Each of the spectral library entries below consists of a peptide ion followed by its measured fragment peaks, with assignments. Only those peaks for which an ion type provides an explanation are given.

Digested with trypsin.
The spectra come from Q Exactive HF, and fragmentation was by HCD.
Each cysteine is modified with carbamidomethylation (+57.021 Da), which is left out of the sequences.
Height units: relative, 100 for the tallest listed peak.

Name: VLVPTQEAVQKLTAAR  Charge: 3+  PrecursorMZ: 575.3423
171.113; 6.28 internal-AV
175.119; 7.10 y1
185.165; 57.37 a2
199.108; 7.37 internal-PT
213.160; 100.00 b2
230.114; 9.33 internal-TQ
246.156; 3.74 y2
258.109; 4.38 internal-QE
309.156; 12.88 internal-PTQ-H2O
312.229; 4.78 b3
317.193; 6.00 y3
327.166; 10.43 internal-PTQ
329.145; 5.18 internal-QEA
359.156; 4.26 internal-TQE
418.242; 17.52 y4
428.216; 3.32 internal-QEAV
456.210; 7.05 internal-PTQE
471.600; 4.78 y13 3+
527.245; 5.58 internal-PTQEA
531.326; 11.25 y5
598.842; 8.26 y11-H2O 2+
599.336; 16.26 y11-NH3 2+
607.847; 12.61 y11 2+
626.315; 7.77 internal-PTQEAV
649.366; 4.14 y12-H2O 2+
649.862; 5.36 y12-NH3 2+
658.371; 32.30 y12 2+
659.427; 23.47 y6
697.893; 4.90 y13-H2O 2+
698.390; 8.42 y13-NH3 2+
706.897; 74.61 y13 2+
756.432; 13.53 y14 2+
770.457; 4.32 y7-NH3
787.478; 38.99 y7
886.547; 28.03 y8
957.590; 22.74 y9
1086.629; 18.69 y10
1214.688; 12.77 y11
1315.731; 10.38 y12
Certainty: 0.99

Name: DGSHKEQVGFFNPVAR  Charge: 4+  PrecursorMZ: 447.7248
175.119; 49.78 y1
221.643; 63.43 y4 2+
229.131; 16.04 y2-NH3
246.156; 93.85 y2
282.120; 22.20 internal-GSH
345.225; 96.04 y3
397.147; 14.11 b4
442.279; 100.00 y4
469.718; 9.84 b9 2+
654.282; 10.38 b6
782.339; 18.57 b7
938.427; 12.48 b9
1085.499; 10.68 b10
Certainty: 0.99

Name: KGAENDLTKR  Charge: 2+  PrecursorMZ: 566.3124
84.045; 9.97 imm E-H2O
84.082; 100.00 imm K-NH3
86.097; 12.38 imm L/I
87.056; 2.15 imm N
88.040; 1.47 imm D
101.108; 5.35 a1
102.056; 4.44 imm E
112.088; 2.02 imm R-NH3
169.097; 2.31 b2-NH3
175.120; 13.95 y1
186.125; 5.23 b2
240.135; 4.79 b3-NH3
257.160; 1.45 b3
404.262; 1.57 y3
517.348; 2.71 y4
557.302; 4.25 precursor-H2O 2+
557.794; 8.30 precursor-NH3 2+
615.272; 2.24 b6
632.376; 1.81 y5
729.392; 2.09 y6-NH3
746.421; 9.70 y6
875.451; 6.34 y7
946.494; 8.76 y8
1003.523; 19.51 y9
Certainty: 0.99

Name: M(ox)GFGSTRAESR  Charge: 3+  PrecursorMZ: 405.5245
102.056; 68.66 imm E
112.088; 37.51 imm R-NH3
120.081; 72.44 imm F
158.093; 18.72 y1-NH3
175.119; 100.00 y1
262.152; 94.19 y2
384.193; 35.02 precursor-CH4SO 3+
403.710; 24.33 y7 2+
432.222; 91.85 y8 2+
505.757; 18.59 y9 2+
534.264; 41.70 y10 2+
601.300; 12.74 y5-NH3
846.416; 12.96 y8-NH3
Certainty: 0.99